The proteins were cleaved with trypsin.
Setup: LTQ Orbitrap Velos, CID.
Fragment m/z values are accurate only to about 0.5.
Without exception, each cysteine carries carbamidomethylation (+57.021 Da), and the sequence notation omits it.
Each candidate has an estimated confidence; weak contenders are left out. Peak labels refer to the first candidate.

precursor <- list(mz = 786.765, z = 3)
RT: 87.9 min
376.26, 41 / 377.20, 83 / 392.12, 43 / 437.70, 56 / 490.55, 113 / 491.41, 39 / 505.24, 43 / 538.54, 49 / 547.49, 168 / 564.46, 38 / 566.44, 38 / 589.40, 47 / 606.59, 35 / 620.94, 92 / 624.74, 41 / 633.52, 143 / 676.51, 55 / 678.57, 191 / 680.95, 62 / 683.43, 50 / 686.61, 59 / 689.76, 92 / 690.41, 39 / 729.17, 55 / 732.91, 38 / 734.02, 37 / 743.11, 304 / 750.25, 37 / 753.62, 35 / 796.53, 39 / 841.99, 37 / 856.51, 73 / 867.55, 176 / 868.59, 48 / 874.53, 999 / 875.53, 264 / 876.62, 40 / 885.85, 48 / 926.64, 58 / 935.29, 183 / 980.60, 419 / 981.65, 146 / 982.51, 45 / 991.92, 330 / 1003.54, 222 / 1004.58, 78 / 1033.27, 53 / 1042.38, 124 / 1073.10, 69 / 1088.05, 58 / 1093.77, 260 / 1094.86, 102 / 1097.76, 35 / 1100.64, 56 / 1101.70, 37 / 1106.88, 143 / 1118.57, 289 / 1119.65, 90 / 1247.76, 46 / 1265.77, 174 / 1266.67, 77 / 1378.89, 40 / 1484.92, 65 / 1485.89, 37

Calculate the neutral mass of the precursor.
In daltons, 2357.273, from (m/z − 1.00728) × 3.

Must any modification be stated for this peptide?
Nope.

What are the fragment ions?
377.20 y_3; 547.49 b_10++; 589.40 y_5; 620.94 b_11++; 633.52 y_11++; 676.51 y_6; 678.57 b_12++; 689.76 y_12++; 743.11 b_13++; 841.99 b_15++; 856.51 y_8-H2O; 867.55 b_8 or y_15++; 874.53 y_8; 875.53 y_8 isotope; 935.29 b_17++; 980.60 b_9; 981.65 b_9 isotope; 991.92 b_18++; 1003.54 y_9; 1004.58 y_9 isotope; 1042.38 b_19++; 1093.77 b_10; 1094.86 b_10 isotope; 1106.88 b_20++; 1118.57 y_10; 1119.65 y_10 isotope; 1265.77 y_11; 1266.67 y_11 isotope; 1378.89 y_12; 1484.92 b_13; 1485.89 b_13 isotope

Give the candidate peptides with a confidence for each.
- ALSQKPEIIIFDEPTSVLTEK - 99%

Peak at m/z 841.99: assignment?
Identity of m/z 841.99: b_15++ - the first 15 residues (ALSQKPEIIIFDEPT), charge 2+.

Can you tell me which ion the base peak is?
At m/z 874.53: y_8, corresponding to the last 8 residues (PTSVLTEK), charge 1+.